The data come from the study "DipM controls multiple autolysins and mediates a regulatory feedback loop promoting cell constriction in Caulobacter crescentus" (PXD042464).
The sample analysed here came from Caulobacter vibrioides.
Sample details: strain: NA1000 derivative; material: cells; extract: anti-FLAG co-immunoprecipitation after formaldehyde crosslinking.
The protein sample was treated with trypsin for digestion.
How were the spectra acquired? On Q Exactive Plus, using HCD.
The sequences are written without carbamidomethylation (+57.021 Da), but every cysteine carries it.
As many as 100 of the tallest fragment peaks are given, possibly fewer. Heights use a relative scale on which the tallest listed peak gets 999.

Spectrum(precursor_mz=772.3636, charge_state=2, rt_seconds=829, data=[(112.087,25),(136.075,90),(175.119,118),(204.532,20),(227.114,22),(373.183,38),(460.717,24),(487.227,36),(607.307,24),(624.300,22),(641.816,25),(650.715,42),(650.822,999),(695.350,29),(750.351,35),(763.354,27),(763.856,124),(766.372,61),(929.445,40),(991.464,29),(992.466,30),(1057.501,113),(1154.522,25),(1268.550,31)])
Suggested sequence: AGDSRGAYAAAYNTR 99%
Calculated monoisotopic mass: 1542.7175 Da | Precursor mass error: -3.2 ppm | Matched intensity: 94% | Bond coverage: 11 of 14 | Protein match: Soluble lytic murein transglycosylase SdpA (sdpA, A0A0H3C7P1) | Residues: 317-331 | Organism: Caulobacter vibrioides | Order taken from the database: A1-D3, G6-A7
Annotated peaks:
650.822,y(12)++
763.856,parent-NH3++
175.119,y(1)+
1057.501,y(10)+
136.075,immonium Y
766.372,y(7)+
929.445,y(8)+
373.183,y(3)-NH3+
487.227,b(5)+
1268.550,b(13)+
992.466,b(11)+ isotope
991.464,b(11)+
695.350,y(6)+
763.354,parent-H2O++
112.087,immonium R-NH3
1154.522,b(12)+
641.816,y(12)-H2O++
460.717,b(10)++
607.307,y(11)++
624.300,y(5)+